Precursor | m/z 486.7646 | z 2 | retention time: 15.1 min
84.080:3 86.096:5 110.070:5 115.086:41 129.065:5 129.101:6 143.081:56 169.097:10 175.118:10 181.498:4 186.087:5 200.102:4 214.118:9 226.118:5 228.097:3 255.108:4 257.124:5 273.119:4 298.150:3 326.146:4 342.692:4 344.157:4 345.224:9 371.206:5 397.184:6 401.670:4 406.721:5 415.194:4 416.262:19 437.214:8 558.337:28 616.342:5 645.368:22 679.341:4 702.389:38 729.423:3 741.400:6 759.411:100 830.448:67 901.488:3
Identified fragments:
- immonium L/I, 86.096
- a2, 115.086
- AG internal, 129.065
- b2, 143.081
- y1, 175.118
- AGG internal, 186.087
- AAG internal, 200.102
- b3, 214.118
- AAGG internal, 257.124
- AGGS internal, 273.119
- y8-H2O 2+, 342.692
- y3, 345.224
- y9-H2O 2+, 371.206
- b6-H2O, 397.184
- y10-H2O 2+, 406.721
- b6, 415.194
- y4, 416.262
- y6, 558.337
- y7, 645.368
- y8, 702.389
- y9-H2O, 741.400
- y9, 759.411
- y10, 830.448
- y11, 901.488
Leading candidate: AAAGGSAAAGLR
Certainty: 99%
Modified residues: none; Chemical formula: C39H69N15O14; Mass error: -0.2 ppm; Intensity explained: 86%; Cleavages seen: 9 of 11; From protein: Transmembrane protein (TGME49_269690, S8F4H5); Residues: 657-668; Taxon: Toxoplasma gondii; Measured neutral mass: 971.515 Da; Stretches of unproven order: G10-L11

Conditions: Biological source: Toxoplasma gondii ME49. The sample: strain: ME49; extract: in-gel tryptic digest. Proteins were subjected to digestion with trypsin. Acquired on Orbitrap Eclipse.